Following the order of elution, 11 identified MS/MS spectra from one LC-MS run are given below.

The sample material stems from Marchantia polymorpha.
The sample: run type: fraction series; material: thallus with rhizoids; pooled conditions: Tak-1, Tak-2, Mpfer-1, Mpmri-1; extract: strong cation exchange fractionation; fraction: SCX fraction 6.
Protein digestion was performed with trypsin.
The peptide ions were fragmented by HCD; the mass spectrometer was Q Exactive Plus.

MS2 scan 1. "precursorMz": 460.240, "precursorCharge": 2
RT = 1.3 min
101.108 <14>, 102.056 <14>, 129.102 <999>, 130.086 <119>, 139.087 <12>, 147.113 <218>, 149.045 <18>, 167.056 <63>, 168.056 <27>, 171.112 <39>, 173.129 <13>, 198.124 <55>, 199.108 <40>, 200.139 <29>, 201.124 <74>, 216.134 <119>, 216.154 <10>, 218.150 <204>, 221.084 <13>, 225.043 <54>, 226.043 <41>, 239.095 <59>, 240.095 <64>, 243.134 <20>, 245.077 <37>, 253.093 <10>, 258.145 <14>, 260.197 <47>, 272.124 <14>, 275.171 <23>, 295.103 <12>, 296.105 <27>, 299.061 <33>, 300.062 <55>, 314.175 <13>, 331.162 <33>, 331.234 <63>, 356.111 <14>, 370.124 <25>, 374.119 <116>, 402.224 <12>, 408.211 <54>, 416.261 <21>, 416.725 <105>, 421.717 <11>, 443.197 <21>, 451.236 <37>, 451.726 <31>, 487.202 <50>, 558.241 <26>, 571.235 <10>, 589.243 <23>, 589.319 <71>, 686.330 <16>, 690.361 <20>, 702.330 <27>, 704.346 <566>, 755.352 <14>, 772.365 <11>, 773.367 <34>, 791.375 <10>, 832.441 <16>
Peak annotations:
147.113: y1 +K
218.150: y2 +A
331.234: y3 +L
589.319: y5 +EE
704.346: y6 +D
832.441: y7 +K
416.725: y7 2+
216.134: b2 +SK
331.162: b3 +D
589.243: b5 +EE
702.330: b6 +L
773.367: b7 +A
129.102: y1-H2O
130.086: y1-NH3
200.139: y2-H2O
201.124: y2-NH3
686.330: y6-H2O
408.211: y7-NH3 2+
198.124: b2-H2O
199.108: b2-NH3
571.235: b5-H2O
755.352: b7-H2O
451.236: parent-H2O 2+
451.726: parent-NH3 2+
243.134: internal EL
245.077: internal DE
356.111: internal DEE-H2O
374.119: internal DEE
487.202: internal DEEL
101.108: immonium K
102.056: immonium E
Candidate sequences:
* SKDEELAK, probability 99%

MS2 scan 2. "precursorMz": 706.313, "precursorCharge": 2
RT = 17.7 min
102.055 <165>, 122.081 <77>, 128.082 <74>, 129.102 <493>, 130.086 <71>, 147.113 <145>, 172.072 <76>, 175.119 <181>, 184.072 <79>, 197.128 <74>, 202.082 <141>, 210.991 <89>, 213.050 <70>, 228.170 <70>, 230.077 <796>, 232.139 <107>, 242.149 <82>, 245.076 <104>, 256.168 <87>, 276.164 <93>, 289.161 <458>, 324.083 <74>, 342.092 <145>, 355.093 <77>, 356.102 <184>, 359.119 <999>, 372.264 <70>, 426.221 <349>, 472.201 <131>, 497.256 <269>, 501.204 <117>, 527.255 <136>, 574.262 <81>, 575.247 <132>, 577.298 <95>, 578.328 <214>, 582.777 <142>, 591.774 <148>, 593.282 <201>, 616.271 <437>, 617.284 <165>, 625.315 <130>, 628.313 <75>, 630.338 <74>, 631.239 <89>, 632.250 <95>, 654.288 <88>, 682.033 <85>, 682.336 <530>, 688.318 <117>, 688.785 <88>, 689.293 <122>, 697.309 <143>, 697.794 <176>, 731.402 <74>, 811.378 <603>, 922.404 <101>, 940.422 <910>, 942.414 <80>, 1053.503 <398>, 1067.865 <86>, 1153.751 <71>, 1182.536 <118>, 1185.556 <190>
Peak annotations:
175.119: y1 +R
232.139: y2 +G
289.161: y3 +G
426.221: y4 +H
497.256: y5 +A
625.315: y6 +Q
682.336: y7 +G
811.378: y8 +E
940.422: y9 +E
1053.503: y10 +L
527.255: y10 2+
1182.536: y11 +E
591.774: y11 2+
230.077: b2 +ND
359.119: b3 +E
472.201: b4 +L
922.404: y9-H2O
582.777: y11-H2O 2+
213.050: b2-NH3
342.092: b3-NH3
202.082: a2
697.309: parent-H2O 2+
697.794: parent-NH3 2+
245.076: internal DE
102.055: immonium E
Candidate sequences:
* NDELEEGQAHGGR, probability 99%

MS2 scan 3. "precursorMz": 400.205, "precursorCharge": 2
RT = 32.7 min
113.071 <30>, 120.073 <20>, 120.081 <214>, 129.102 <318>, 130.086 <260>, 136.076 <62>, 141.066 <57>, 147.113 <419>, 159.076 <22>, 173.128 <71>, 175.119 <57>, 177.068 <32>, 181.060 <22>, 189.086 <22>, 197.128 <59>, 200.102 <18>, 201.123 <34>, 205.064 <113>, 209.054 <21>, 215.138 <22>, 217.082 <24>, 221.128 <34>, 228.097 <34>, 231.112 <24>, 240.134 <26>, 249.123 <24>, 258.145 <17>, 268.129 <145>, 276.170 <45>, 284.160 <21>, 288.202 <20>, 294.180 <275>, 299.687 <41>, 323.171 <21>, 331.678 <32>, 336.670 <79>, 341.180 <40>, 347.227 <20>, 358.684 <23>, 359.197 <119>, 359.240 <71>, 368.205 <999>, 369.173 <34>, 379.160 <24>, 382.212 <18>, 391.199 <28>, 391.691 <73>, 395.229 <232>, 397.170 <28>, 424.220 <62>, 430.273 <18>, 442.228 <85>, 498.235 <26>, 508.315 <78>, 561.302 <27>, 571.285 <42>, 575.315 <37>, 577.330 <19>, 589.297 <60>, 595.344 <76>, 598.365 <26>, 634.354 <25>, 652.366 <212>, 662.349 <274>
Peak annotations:
147.113: y1 +K
294.180: y2 +F
395.229: y3 +T
508.315: y4 +L
595.344: y5 +S
652.366: y6 +G
205.064: b2 +M[Oxidation]G
129.102: y1-H2O
130.086: y1-NH3
276.170: y2-H2O
577.330: y5-H2O
634.354: y6-H2O
141.066: b2-CH4SO
228.097: b3-CH4SO
341.180: b4-CH4SO
442.228: b5-CH4SO
589.297: b6-CH4SO
177.068: a2
368.205: parent-CH4SO 2+
391.199: parent-H2O 2+
391.691: parent-NH3 2+
240.134: internal GSL-H2O
258.145: internal GSL
120.081: immonium F
Candidate sequences:
* M[Oxidation]GSLTFK, probability 99%

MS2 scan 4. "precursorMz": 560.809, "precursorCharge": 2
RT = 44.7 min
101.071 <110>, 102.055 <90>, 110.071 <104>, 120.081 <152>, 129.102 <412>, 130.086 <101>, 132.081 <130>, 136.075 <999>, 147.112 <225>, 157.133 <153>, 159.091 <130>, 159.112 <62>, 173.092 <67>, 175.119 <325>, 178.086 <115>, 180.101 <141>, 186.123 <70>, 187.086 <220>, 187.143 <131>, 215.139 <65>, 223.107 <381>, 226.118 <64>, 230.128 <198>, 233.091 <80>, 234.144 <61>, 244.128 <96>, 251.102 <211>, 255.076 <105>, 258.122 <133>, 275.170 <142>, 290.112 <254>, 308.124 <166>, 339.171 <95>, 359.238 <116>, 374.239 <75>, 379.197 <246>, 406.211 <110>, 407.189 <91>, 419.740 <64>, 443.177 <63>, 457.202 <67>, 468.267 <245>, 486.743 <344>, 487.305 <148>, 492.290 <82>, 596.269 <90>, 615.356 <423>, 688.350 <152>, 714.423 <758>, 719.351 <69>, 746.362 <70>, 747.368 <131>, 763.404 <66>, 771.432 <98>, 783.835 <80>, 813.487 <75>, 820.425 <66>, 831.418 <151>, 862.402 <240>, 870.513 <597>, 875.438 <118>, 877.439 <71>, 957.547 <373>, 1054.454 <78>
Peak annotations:
175.119: y1 +R
359.238: y3 +AI
487.305: y4 +Q
615.356: y5 +Q
714.423: y6 +V
813.487: y7 +V
870.513: y8 +G
957.547: y9 +S
251.102: b2 +YS
308.124: b3 +G
407.189: b4 +V
233.091: b2-H2O
290.112: b3-H2O
223.107: a2
379.197: a4
226.118: internal SGV-H2O
244.128: internal SGV
101.071: immonium Q
136.075: immonium Y
Candidate sequences:
* YSGVVQQAIR, probability 99%

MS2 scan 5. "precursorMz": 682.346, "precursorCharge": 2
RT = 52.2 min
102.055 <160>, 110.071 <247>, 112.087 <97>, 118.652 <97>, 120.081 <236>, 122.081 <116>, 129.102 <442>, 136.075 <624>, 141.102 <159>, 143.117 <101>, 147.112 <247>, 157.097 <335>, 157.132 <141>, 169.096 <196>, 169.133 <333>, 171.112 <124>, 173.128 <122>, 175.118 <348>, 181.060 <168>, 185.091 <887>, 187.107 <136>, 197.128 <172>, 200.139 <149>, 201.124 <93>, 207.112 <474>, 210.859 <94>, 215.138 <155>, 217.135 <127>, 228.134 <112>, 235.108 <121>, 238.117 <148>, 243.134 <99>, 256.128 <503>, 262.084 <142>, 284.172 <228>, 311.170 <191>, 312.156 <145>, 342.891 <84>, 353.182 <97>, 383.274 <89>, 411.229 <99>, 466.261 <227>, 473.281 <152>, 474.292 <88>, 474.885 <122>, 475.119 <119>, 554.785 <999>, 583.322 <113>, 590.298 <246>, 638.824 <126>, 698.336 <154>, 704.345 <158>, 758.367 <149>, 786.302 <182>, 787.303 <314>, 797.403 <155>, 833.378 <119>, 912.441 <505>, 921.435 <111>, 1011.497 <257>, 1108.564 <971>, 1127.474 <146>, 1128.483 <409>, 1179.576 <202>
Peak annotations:
147.112: y1 +K
284.172: y2 +H
583.322: y5 +DAL
698.336: y6 +D
797.403: y7 +V
912.441: y8 +D
1011.497: y9 +V
1108.564: y10 +P
554.785: y10 2+
590.298: y11 2+ +A
638.824: y12 2+ +P
185.091: b2 +SP
256.128: b3 +A
353.182: b4 +P
129.102: y1-H2O
238.117: b3-H2O
157.097: a2
228.134: a3
141.102: internal PA-CO
169.096: internal PA
169.133: internal PV-CO
197.128: internal PV
312.156: internal PVD
110.071: immonium H
Candidate sequences:
* SPAPVDVDDALHK, probability 99%

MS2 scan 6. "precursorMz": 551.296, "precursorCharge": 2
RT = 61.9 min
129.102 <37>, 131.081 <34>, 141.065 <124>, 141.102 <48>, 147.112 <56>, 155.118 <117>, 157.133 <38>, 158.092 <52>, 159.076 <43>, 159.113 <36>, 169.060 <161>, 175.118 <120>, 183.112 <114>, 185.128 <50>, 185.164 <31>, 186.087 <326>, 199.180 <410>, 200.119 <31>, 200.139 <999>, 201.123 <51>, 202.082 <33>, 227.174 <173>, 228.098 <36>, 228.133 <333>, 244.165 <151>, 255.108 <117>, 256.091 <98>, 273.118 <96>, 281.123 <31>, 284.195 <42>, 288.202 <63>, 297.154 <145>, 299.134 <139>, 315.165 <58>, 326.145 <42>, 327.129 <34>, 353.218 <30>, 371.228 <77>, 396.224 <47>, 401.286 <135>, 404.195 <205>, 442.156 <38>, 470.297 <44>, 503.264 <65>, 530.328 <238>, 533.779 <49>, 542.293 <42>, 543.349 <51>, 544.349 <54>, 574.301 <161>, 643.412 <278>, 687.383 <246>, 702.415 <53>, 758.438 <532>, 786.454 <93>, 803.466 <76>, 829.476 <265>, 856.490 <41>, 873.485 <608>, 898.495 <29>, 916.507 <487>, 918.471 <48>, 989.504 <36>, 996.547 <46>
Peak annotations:
175.118: y1 +R
288.202: y2 +L
401.286: y3 +L
530.328: y4 +E
643.412: y5 +I
758.438: y6 +D
829.476: y7 +A
916.507: y8 +S
186.087: b2 +AN
273.118: b3 +S
898.495: y8-H2O
169.060: b2-NH3
255.108: b3-H2O
256.091: b3-NH3
326.145: b4-H2O
327.129: b4-NH3
442.156: b5-NH3
158.092: a2
542.293: parent-H2O 2+
Candidate sequences:
* ANSADIELLR, probability 90%
Probable second peptide in the scan: NISVIAVC[Carbamidomethyl]PK, charge 2, m/z 550.81; its peaks: y1 147.112, b2 228.133, y2 244.165, b3 315.165, y3 404.195, y4 503.264, y5 574.301, y6 687.383, y7 786.454, y8 873.485

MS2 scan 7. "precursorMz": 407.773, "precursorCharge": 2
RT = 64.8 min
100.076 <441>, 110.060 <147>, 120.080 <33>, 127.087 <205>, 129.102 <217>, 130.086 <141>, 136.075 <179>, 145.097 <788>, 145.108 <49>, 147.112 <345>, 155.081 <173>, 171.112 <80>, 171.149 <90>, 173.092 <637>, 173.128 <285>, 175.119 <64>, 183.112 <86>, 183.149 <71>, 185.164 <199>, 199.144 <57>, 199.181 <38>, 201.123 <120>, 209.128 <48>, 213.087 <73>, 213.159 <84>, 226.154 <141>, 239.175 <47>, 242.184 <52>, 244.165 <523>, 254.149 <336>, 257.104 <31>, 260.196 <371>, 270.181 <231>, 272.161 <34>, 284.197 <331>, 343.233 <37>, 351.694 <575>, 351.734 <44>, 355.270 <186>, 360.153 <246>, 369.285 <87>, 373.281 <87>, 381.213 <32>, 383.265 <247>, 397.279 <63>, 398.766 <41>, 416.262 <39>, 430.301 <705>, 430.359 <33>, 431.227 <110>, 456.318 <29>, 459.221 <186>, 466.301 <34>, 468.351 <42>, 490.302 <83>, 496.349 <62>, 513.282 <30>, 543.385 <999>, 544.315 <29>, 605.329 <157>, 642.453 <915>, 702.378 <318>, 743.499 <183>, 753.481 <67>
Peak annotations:
147.112: y1 +K
260.196: y2 +I
373.281: y3 +L
430.301: y4 +G
543.385: y5 +I
642.453: y6 +V
743.499: y7 +T
173.092: b2 +AT
272.161: b3 +V
129.102: y1-H2O
130.086: y1-NH3
242.184: y2-H2O
355.270: y3-H2O
155.081: b2-H2O
254.149: b3-H2O
145.097: a2
244.165: a3
398.766: parent-H2O 2+
171.112: internal IG
173.128: internal TV-CO
183.112: internal TV-H2O
185.164: internal VI-CO
201.123: internal TV
213.159: internal VI
270.181: internal VIG
284.197: internal IGL
383.265: internal VIGL
397.279: internal IGLI
Candidate sequences:
* ATVIGLIK, probability 98%
Probable second peptide in the scan: LPDFVPK, charge 2, m/z 408.24; its peaks: y3 343.233, y4 490.302, y5 605.329, y6 702.378

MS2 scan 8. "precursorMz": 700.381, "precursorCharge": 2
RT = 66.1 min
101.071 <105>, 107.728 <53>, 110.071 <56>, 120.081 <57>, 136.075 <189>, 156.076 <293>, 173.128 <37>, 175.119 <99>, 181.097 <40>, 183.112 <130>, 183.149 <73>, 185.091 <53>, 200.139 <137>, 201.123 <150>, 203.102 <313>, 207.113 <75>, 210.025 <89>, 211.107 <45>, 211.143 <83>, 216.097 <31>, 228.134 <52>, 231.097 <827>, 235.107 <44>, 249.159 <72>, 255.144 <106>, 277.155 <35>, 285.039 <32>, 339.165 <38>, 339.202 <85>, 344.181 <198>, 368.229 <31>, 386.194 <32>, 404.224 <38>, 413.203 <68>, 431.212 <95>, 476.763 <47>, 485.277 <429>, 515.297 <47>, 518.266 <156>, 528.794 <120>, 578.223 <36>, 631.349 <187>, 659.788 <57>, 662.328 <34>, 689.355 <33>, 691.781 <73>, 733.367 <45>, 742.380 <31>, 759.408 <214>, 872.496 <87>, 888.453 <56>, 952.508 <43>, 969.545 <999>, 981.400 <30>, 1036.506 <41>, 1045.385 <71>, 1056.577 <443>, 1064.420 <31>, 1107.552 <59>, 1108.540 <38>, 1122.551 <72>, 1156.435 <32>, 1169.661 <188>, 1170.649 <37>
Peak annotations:
175.119: y1 +R
404.224: y3 +TQ
518.266: y4 +N
631.349: y5 +I
759.408: y6 +Q
872.496: y7 +L
969.545: y8 +P
485.277: y8 2+
1056.577: y9 +S
528.794: y9 2+
1169.661: y10 +L
231.097: b2 +TE
344.181: b3 +L
431.212: b4 +S
742.380: y6-NH3
476.763: y8-NH3 2+
413.203: b4-H2O
203.102: a2
173.128: internal LS-CO
183.112: internal LS-H2O
183.149: internal PL-CO
185.091: internal SP
200.139: internal IN-CO
201.123: internal LS
211.143: internal PL
216.097: internal NT
228.134: internal IN
339.202: internal PLQ
101.071: immonium Q
Candidate sequences:
* TELSPLQINTQR, probability 99%

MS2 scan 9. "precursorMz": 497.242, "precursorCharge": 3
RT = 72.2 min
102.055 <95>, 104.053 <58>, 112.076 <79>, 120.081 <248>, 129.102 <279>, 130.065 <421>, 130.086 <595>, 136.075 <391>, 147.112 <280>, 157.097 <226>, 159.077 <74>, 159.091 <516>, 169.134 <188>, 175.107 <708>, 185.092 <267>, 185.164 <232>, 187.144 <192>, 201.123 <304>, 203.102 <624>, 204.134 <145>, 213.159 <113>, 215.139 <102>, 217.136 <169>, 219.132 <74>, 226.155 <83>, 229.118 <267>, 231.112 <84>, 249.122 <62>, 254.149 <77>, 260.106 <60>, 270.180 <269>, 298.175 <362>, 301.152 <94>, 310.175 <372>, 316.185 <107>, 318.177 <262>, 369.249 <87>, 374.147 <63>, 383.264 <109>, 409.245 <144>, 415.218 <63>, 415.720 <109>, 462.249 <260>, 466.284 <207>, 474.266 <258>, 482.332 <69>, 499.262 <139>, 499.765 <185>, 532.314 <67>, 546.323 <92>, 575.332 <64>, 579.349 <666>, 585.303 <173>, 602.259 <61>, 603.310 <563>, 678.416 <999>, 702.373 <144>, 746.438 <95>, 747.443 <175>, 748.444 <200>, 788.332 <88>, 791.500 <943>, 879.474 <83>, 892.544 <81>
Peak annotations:
147.112: y1 +K
204.134: y2 +G
318.177: y3 +N
474.266: y5 +GV
603.310: y6 +E
702.373: y7 +V
229.118: b2 +VE
602.259: b6
788.332: b7 +W
129.102: y1-H2O
130.086: y1-NH3
301.152: y3-NH3
585.303: y6-H2O
201.123: a2
260.106: internal MGA
374.147: internal MGAN
102.055: immonium E
104.053: immonium M
159.091: immonium W
Candidate sequences:
* VEMGANWVEGVNGK, probability 99%

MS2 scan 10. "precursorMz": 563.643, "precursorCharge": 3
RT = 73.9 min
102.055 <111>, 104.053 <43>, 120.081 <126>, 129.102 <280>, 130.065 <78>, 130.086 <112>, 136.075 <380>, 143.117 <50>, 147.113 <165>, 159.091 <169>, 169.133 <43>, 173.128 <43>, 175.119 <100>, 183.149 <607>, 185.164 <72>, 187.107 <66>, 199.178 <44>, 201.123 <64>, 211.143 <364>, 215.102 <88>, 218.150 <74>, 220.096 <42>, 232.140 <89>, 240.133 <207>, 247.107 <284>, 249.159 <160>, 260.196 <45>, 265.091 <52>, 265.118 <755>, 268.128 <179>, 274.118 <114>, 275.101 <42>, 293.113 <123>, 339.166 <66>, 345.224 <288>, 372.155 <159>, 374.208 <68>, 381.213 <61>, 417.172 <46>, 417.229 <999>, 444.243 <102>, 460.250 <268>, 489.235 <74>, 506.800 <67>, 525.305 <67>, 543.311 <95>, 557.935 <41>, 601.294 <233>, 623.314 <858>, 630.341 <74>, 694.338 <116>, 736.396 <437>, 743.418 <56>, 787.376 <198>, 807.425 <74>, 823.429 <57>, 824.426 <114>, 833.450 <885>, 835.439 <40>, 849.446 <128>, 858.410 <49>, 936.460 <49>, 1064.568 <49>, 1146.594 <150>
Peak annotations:
147.113: y1 +K
260.196: y2 +L
694.338: y6
807.425: y7 +I
936.460: y8 +E
1146.594: y10 +PI
215.102: b2 +VD
444.243: b4 +TK
543.311: b5 +V
129.102: y1-H2O
130.086: y1-NH3
630.341: y6-CH4SO
339.166: y6-NH3 2+
525.305: b5-H2O
187.107: a2
102.055: immonium E
104.053: immonium M
Candidate sequences:
* VDTKVPIEITM[Oxidation]GELK, probability 90%

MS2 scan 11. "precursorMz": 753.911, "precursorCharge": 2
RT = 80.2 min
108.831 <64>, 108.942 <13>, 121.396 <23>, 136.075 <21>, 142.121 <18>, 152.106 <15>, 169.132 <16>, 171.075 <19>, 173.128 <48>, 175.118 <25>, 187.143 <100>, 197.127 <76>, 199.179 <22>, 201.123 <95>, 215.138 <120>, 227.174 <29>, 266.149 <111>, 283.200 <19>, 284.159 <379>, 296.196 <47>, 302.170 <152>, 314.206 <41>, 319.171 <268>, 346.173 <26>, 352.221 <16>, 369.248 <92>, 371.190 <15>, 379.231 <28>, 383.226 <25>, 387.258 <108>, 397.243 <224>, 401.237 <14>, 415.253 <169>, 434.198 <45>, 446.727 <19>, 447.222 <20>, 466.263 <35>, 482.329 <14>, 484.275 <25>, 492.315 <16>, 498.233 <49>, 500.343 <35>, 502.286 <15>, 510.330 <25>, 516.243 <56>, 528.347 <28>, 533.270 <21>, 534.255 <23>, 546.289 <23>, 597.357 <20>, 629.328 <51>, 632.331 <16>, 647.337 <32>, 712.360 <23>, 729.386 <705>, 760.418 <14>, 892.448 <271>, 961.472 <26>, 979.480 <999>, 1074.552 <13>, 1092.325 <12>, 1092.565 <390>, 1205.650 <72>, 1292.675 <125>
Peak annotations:
175.118: y1 +R
319.171: y3 +GS
434.198: y4 +D
533.270: y5 +V
632.331: y6 +V
729.386: y7 +P
892.448: y8 +Y
446.727: y8 2+
979.480: y9 +S
1092.565: y10 +I
1205.650: y11 +L
1292.675: y12 +S
215.138: b2 +LT
302.170: b3 +S
415.253: b4 +L
516.243: y5-NH3
712.360: y7-NH3
961.472: y9-H2O
1074.552: y10-H2O
197.127: b2-H2O
284.159: b3-H2O
397.243: b4-H2O
510.330: b5-H2O
597.357: b6-H2O
760.418: b7-H2O
187.143: a2
387.258: a4
173.128: internal SL-CO
199.179: internal LI-CO
201.123: internal SL
227.174: internal LI
296.196: internal PVV
314.206: internal SLI
371.190: internal VVDG
401.237: internal SLIS
447.222: internal SYPV
136.075: immonium Y
Candidate sequences:
* LTSLISYPVVDGSR, probability 99%